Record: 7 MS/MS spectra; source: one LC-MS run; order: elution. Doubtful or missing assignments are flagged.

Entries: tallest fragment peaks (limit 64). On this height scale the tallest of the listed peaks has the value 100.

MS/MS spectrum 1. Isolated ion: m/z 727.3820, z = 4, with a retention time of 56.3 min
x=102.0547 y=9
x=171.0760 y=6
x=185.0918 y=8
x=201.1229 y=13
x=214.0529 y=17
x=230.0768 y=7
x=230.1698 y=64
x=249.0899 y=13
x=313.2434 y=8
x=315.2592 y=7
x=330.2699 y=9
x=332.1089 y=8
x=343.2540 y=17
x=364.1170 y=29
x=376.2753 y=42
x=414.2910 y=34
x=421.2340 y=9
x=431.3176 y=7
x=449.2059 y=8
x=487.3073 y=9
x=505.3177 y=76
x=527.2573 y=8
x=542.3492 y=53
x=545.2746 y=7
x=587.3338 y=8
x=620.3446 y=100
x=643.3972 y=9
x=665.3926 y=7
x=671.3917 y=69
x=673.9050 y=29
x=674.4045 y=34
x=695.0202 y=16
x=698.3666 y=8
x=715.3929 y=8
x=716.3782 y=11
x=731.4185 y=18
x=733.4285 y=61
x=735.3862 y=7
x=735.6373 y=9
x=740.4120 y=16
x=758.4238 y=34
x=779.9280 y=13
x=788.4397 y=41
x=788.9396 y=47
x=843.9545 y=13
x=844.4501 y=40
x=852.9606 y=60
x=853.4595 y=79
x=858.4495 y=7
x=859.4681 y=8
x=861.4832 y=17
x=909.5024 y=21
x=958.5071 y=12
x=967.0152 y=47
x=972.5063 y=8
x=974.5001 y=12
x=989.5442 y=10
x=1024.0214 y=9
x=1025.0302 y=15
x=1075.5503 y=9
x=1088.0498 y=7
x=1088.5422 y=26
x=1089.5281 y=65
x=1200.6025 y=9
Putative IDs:
1) [TMT6plex]-LAQESTM[Oxidation]D[Dehydrated]VENDK[TMT6plex]QQLDEK[TMT6plex] (confidence 30%)
2) [TMT6plex]-LAQEST[Dehydrated]M[Oxidation]DVENDK[TMT6plex]QQLDEK[TMT6plex] (confidence 30%)
3) [TMT6plex]-LAQESTM[Oxidation]DVE[Dehydrated]NDK[TMT6plex]QQLDEK[TMT6plex] (confidence 25%)
The site of the modification is ambiguous.
Protein match: Myosin-1 (Myh1, Q5SX40)
Fragment annotation, taking the likeliest candidate: 376.2753 = y1 +K[TMT6plex] | 505.3177 = y2 +E | 620.3446 = y3 +D | 733.4285 = y4 +L | 861.4832 = y5 +Q | 989.5442 = y6 +Q | 673.9050 = y7++ +K[TMT6plex] | 731.4185 = y8++ +D | 788.4397 = y9++ +N | 852.9606 = y10++ +E | 343.2540 = b1 +[TMT6plex]-L | 414.2910 = b2 +A | 542.3492 = b3 +Q | 671.3917 = b4 +E | 758.4238 = b5 +S | 859.4681 = b6 +T | 487.3073 = y2-H2O | 665.3926 = y7-NH3++ | 779.9280 = y9-NH3++ | 843.9545 = y10-H2O++ | 740.4120 = b5-H2O | 315.2592 = a1 | 643.3972 = a4 | 230.0768 = internal ND | 249.0899 = internal TM[Oxidation] | 587.3338 = internal NDK[TMT6plex] | 715.3929 = internal NDK[TMT6plex]Q | 716.3782 = internal ENDK[TMT6plex] | 102.0547 = Imm-E | 230.1698 = whole tag | 674.4045 = y7++ iso1 | 788.9396 = y9++ iso1 | 853.4595 = y10++ iso1

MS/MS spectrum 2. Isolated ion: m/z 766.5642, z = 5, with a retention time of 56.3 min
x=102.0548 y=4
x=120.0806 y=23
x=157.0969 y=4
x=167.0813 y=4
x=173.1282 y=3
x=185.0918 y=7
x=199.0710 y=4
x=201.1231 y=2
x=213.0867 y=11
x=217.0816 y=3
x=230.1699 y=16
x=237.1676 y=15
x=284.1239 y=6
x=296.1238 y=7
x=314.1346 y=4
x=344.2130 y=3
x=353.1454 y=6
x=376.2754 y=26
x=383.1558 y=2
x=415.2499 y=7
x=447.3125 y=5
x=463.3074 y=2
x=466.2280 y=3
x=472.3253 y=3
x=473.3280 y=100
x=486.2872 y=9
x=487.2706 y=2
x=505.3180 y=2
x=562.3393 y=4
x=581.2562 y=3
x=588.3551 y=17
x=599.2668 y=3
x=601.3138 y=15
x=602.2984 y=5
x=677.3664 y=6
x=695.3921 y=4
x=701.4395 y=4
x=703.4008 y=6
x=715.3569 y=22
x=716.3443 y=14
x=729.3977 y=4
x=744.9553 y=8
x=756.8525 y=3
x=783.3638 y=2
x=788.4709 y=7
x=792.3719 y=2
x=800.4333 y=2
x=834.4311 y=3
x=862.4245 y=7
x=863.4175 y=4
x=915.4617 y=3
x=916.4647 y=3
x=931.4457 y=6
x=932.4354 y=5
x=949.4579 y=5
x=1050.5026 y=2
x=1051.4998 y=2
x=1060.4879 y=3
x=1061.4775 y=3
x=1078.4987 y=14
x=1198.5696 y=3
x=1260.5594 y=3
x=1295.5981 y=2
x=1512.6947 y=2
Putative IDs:
1) [TMT6plex]-NAADNFSEPS[Phospho]ESSGAITARDEIDAPNASLDPK[TMT6plex] as its M+1 isotope (confidence 25%)
2) [TMT6plex]-NAADNFSEPSES[Phospho]SGAITARDEIDAPNASLDPK[TMT6plex] as its M+1 isotope (confidence 25%)
3) [TMT6plex]-NAADNFSEPSESS[Phospho]GAITARDEIDAPNASLDPK[TMT6plex] as its M+1 isotope (confidence 20%)
4) [TMT6plex]-NAADNFSEPSESSGAIT[Phospho]ARDEIDAPNASLDPK[TMT6plex] as its M+1 isotope (confidence 15%)
The site of the modification is ambiguous.
Protein match: Titin (Ttn, A2ASS6)
Fragment annotation, taking the likeliest candidate: 376.2754 = y1 +K[TMT6plex] | 473.3280 = y2 +P | 237.1676 = y2++ | 588.3551 = y3 +D | 701.4395 = y4 +L | 788.4709 = y5 +S | 344.2130 = b1 +[TMT6plex]-N | 415.2499 = b2 +A | 486.2872 = b3 +A | 601.3138 = b4 +D | 715.3569 = b5 +N | 862.4245 = b6 +F | 949.4579 = b7 +S | 1078.4987 = b8 +E | 931.4457 = b7-H2O | 932.4354 = b7-NH3 | 1060.4879 = b8-H2O | 1061.4775 = b8-NH3 | 834.4311 = a6 | 1050.5026 = a8 | 173.1282 = internal SL-CO | 185.0918 = internal DP-CO | 199.0710 = internal SE-H2O | 201.1231 = internal SL | 213.0867 = internal DP | 217.0816 = internal SE | 284.1239 = internal DAP | 296.1238 = internal SEP-H2O | 314.1346 = internal SEP | 102.0548 = Imm-E | 120.0806 = Imm-F | 230.1699 = whole tag | 1051.4998 = a8 iso1

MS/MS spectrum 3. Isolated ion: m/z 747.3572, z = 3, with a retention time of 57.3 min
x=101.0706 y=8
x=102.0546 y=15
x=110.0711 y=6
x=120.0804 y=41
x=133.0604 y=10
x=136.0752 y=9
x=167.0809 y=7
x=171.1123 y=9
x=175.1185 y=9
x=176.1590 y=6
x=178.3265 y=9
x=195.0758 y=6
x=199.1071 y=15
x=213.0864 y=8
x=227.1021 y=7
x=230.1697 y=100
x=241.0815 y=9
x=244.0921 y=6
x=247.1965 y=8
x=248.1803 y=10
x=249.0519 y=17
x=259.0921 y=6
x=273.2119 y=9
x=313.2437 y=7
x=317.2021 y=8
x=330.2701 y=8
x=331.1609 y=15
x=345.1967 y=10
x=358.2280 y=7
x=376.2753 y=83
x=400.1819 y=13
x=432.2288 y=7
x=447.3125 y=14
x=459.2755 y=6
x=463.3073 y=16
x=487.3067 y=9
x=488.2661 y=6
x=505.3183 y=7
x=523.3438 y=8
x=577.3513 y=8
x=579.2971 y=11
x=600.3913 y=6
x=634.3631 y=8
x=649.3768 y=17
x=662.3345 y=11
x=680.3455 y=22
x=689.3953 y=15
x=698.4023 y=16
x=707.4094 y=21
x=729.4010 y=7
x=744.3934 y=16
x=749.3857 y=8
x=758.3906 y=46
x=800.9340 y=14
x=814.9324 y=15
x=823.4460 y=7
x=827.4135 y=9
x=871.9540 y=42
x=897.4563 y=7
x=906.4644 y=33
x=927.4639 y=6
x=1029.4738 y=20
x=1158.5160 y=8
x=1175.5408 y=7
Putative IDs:
1) [TMT6plex]-DSFTFSDEK[TMT6plex]LNS[Phospho]PTN (confidence 99%)
Bond coverage: 12 of 14
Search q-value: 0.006
Protein match: Regulator of cell cycle RGCC (Rgcc, Q9DBX1)
Order not shown by the fragments: S6-D7, P13-T14
Fragment annotation: 133.0604 = y1 +N | 331.1609 = y3 +PT | 345.1967 = b1 +[TMT6plex]-D | 432.2288 = b2 +S | 579.2971 = b3 +F | 680.3455 = b4 +T | 827.4135 = b5 +F | 1029.4738 = b7 +SD | 1158.5160 = b8 +E | 758.3906 = b9++ +K[TMT6plex] | 814.9324 = b10++ +L | 871.9540 = b11++ +N | 400.1819 = y4-H3PO4 | 662.3345 = b4-H2O | 749.3857 = b9-H2O++ | 906.4644 = b12-H3PO4++ | 317.2021 = a1 | 600.3913 = internal EK[TMT6plex]L | 102.0546 = Imm-E | 120.0804 = Imm-F | 230.1697 = whole tag

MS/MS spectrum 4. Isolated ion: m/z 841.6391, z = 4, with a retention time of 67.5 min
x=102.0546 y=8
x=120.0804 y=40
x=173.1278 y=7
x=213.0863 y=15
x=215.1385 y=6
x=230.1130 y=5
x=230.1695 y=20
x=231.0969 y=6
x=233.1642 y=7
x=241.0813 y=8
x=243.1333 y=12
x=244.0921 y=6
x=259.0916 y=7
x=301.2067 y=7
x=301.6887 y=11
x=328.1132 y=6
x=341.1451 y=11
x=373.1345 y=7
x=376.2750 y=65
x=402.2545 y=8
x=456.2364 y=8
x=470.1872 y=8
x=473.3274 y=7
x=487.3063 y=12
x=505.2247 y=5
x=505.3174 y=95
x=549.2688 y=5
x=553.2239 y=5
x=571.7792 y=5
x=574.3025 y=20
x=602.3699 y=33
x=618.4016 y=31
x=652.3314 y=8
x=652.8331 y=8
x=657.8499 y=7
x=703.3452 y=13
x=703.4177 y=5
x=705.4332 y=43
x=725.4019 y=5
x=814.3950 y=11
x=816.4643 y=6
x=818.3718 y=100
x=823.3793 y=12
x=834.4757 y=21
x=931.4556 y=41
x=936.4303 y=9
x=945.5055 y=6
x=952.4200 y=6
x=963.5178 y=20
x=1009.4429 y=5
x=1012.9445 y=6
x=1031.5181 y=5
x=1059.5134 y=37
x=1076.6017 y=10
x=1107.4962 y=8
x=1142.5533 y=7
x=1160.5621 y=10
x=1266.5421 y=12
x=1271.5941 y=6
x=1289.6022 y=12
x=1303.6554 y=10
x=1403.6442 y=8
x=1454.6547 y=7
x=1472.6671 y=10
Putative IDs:
1) [TMT6plex]-ATGDEDLQTENS[Phospho]PDQETFLEESLQ[Deamidated]K[TMT6plex] (confidence 90%)
Bond coverage: 17 of 24
Protein match: Isoform 3 of Titin (Ttn, A2ASS6-3)
Order not shown by the fragments: G3-D4, S12-F18
Fragment annotation: 376.2750 = y1 +K[TMT6plex] | 505.3174 = y2 +Q[Deamidated] | 618.4016 = y3 +L | 705.4332 = y4 +S | 834.4757 = y5 +E | 963.5178 = y6 +E | 1076.6017 = y7 +L | 301.2067 = b1 +[TMT6plex]-A | 402.2545 = b2 +T | 574.3025 = b4 +GD | 703.3452 = b5 +E | 818.3718 = b6 +D | 931.4556 = b7 +L | 1059.5134 = b8 +Q | 1160.5621 = b9 +T | 1289.6022 = b10 +E | 1403.6442 = b11 +N | 487.3063 = y2-H2O | 816.4643 = y5-H2O | 945.5055 = y6-H2O | 1142.5533 = b9-H2O | 1271.5941 = b10-H2O | 1472.6671 = b12-H3PO4 | 1031.5181 = a8 | 213.0863 = internal PD | 215.1385 = internal LE-CO | 230.1130 = internal QT | 231.0969 = internal TE | 241.0813 = internal EE-H2O | 243.1333 = internal LE | 244.0921 = internal EN | 259.0916 = internal EE | 341.1451 = internal PDQ | 373.1345 = internal DQE | 470.1872 = internal PDQE | 102.0546 = Imm-E | 120.0804 = Imm-F | 230.1695 = whole tag

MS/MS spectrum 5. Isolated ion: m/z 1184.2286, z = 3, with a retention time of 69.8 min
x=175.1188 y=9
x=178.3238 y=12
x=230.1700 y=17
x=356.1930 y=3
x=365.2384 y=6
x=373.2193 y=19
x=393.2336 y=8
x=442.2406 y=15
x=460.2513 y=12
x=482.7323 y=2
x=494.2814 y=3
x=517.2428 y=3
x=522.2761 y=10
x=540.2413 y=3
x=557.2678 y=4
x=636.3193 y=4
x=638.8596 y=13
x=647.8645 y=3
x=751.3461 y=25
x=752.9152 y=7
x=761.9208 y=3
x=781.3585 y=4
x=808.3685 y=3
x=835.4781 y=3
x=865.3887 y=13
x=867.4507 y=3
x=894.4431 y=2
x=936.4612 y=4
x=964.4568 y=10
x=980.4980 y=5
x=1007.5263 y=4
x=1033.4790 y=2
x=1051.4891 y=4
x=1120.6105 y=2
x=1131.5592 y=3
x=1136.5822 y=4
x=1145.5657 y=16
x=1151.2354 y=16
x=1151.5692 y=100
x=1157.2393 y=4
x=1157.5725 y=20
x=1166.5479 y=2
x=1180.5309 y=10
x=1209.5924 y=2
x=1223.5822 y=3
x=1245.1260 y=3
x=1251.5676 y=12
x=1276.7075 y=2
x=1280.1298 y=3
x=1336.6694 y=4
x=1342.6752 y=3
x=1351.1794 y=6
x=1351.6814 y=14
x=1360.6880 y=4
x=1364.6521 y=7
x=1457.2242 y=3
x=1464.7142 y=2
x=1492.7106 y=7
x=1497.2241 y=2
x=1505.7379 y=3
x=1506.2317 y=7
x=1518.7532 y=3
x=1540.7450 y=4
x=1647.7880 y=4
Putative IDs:
1) [TMT6plex]-YENDGGVSEAIQPENDIDRILLSHDS[Phospho]PTR as its M+1 isotope (confidence 95%)
Bond coverage: 16 of 28
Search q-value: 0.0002
Protein match: Actin-binding Rho-activating protein (Abra, Q8BUZ1)
Order not shown by the fragments: P13-R19, I20-D25, P27-T28
Fragment annotation: 175.1188 = y1 +R | 373.2193 = y3 +PT | 393.2336 = b1 +[TMT6plex]-Y | 522.2761 = b2 +E | 636.3193 = b3 +N | 751.3461 = b4 +D | 808.3685 = b5 +G | 865.3887 = b6 +G | 964.4568 = b7 +V | 1051.4891 = b8 +S | 1180.5309 = b9 +E | 1251.5676 = b10 +A | 1364.6521 = b11 +I | 1492.7106 = b12 +Q | 1166.5479 = b19++ | 1505.7379 = b25++ | 356.1930 = y3-NH3 | 442.2406 = y4-H3PO4 | 557.2678 = y5-H3PO4 | 781.3585 = y7-H3PO4 | 894.4431 = y8-H3PO4 | 1007.5263 = y9-H3PO4 | 1120.6105 = y10-H3PO4 | 1276.7075 = y11-H3PO4 | 638.8596 = y11-H3PO4++ | 752.9152 = y13-H3PO4++ | 867.4507 = y15-H3PO4++ | 980.4980 = y17-H3PO4++ | 1136.5822 = y20-H3PO4++ | 1351.1794 = y25-H3PO4++ | 1033.4790 = b8-H2O | 1497.2241 = b25-NH3++ | 365.2384 = a1 | 494.2814 = a2 | 936.4612 = a7 | 1223.5822 = a10 | 1464.7142 = a12 | 1151.2354 = precursor-H3PO4+++ | 230.1700 = whole tag | 1151.5692 = precursor-H3PO4+++ iso1 | 1351.6814 = y25-H3PO4++ iso1 | 1506.2317 = b25++ iso1

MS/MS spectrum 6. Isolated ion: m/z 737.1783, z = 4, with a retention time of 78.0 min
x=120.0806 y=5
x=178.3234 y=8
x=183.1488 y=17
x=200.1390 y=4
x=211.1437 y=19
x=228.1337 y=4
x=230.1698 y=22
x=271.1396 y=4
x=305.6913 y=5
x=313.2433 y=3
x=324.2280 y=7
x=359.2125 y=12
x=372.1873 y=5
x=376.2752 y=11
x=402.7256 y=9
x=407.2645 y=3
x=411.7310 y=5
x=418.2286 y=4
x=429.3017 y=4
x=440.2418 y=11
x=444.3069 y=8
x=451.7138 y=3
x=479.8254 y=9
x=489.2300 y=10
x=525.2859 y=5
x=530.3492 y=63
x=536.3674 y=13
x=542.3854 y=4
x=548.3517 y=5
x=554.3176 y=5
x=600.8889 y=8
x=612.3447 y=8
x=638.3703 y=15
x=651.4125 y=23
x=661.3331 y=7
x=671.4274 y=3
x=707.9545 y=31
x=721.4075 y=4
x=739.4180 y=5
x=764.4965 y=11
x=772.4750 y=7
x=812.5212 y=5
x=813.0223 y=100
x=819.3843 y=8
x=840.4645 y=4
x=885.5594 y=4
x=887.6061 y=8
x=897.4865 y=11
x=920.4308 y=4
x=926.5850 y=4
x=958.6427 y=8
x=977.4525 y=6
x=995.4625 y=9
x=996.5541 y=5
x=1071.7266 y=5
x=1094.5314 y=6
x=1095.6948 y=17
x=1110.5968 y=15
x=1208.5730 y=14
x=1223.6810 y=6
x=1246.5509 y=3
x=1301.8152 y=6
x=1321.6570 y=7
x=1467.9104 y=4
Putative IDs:
1) [TMT6plex]-Q[Deamidated]PS[Phospho]ITTGVNIPIITELAK[TMT6plex]PGK[TMT6plex] (confidence 90%)
Bond coverage: 14 of 20
Protein match: Calcium-activated potassium channel subunit alpha-1 (Kcnma1, Q08460)
Order not shown by the fragments: P2-G7, P19-G20
Fragment annotation: 376.2752 = y1 +K[TMT6plex] | 530.3492 = y3 +PG | 887.6061 = y4 +K[TMT6plex] | 444.3069 = y4++ | 958.6427 = y5 +A | 479.8254 = y5++ | 1071.7266 = y6 +L | 536.3674 = y6++ | 600.8889 = y7++ +E | 1301.8152 = y8 +T | 651.4125 = y8++ | 707.9545 = y9++ +I | 764.4965 = y10++ +I | 813.0223 = y11++ +P | 926.5850 = y13++ +NI | 359.2125 = b1 +[TMT6plex]-Q[Deamidated] | 995.4625 = b7 | 1094.5314 = b8 +V | 1208.5730 = b9 +N | 1321.6570 = b10 +I | 525.2859 = b3-H3PO4 | 638.3703 = b4-H3PO4 | 739.4180 = b5-H3PO4 | 819.3843 = b5-H2O | 840.4645 = b6-H3PO4 | 920.4308 = b6-H2O | 897.4865 = b7-H3PO4 | 977.4525 = b7-H2O | 996.5541 = b8-H3PO4 | 1110.5968 = b9-H3PO4 | 1223.6810 = b10-H3PO4 | 183.1488 = internal IP-CO | 200.1390 = internal NI-CO | 211.1437 = internal IP | 228.1337 = internal NI | 271.1396 = internal GVN | 324.2280 = internal IPI | 372.1873 = internal TGVN | 429.3017 = internal AK[TMT6plex] | 542.3854 = internal LAK[TMT6plex] | 554.3176 = internal PIITE | 671.4274 = internal ELAK[TMT6plex] | 230.1698 = whole tag

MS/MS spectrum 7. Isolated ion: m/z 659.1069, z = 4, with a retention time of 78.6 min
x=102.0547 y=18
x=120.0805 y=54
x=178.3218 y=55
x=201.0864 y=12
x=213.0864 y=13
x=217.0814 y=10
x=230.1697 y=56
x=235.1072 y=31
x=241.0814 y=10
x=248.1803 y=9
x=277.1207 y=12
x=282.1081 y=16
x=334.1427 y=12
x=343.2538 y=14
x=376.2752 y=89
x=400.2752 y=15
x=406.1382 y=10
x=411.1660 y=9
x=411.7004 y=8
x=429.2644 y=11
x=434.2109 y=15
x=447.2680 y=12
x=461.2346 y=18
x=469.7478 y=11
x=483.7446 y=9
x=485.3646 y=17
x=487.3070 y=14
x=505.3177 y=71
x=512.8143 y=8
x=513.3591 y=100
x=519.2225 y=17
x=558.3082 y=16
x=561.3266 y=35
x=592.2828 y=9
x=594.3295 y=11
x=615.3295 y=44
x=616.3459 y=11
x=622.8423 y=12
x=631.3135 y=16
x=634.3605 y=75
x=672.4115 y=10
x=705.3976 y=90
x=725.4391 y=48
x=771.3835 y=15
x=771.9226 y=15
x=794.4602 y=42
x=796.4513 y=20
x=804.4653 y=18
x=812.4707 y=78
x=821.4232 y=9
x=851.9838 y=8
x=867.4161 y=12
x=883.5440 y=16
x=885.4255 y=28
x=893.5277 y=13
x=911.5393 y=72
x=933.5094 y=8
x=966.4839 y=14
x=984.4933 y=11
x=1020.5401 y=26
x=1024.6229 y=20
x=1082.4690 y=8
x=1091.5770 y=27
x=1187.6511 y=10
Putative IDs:
1) [TMT6plex]-LGIPM[Oxidation]SVLMGANIASEVAEEK[TMT6plex] (confidence 75%)
2) [TMT6plex]-LGIPMSVLM[Oxidation]GANIASEVAEEK[TMT6plex] (confidence 20%)
The site of the modification is ambiguous.
Protein match: Glycerol-3-phosphate dehydrogenase [NAD(+)], cytoplasmic (Gpd1, P13707)
Fragment annotation, taking the likeliest candidate: 376.2752 = y1 +K[TMT6plex] | 505.3177 = y2 +E | 634.3605 = y3 +E | 705.3976 = y4 +A | 804.4653 = y5 +V | 933.5094 = y6 +E | 1020.5401 = y7 +S | 1091.5770 = y8 +A | 343.2538 = b1 +[TMT6plex]-L | 400.2752 = b2 +G | 513.3591 = b3 +I | 487.3070 = y2-H2O | 616.3459 = y3-H2O | 485.3646 = a3 | 334.1427 = internal M[Oxidation]SV | 102.0547 = Imm-E | 230.1697 = whole tag

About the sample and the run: The sample comes from Mus musculus. The study asks how the natural compound Corylin delays aging in mice, using proteome, phosphoproteome and lysine acetylome profiling of quadriceps, kidney and liver from male and female mice. Young, aged, and aged Corylin-treated mice are compared, with samples multiplexed by TMT 10-plex labeling alongside a pooled reference channel. These runs are the phosphoproteome part. Experimental condition: strain: C57BL/6J; material: quadriceps muscle; extract: TiO2 phosphopeptide enrichment (acetyl-lysine flow-through); sex: female; mixed groups: young, aged, aged + Corylin, pooled reference. Digestion enzyme: trypsin. Mass spectrometer used: Orbitrap Fusion Lumos.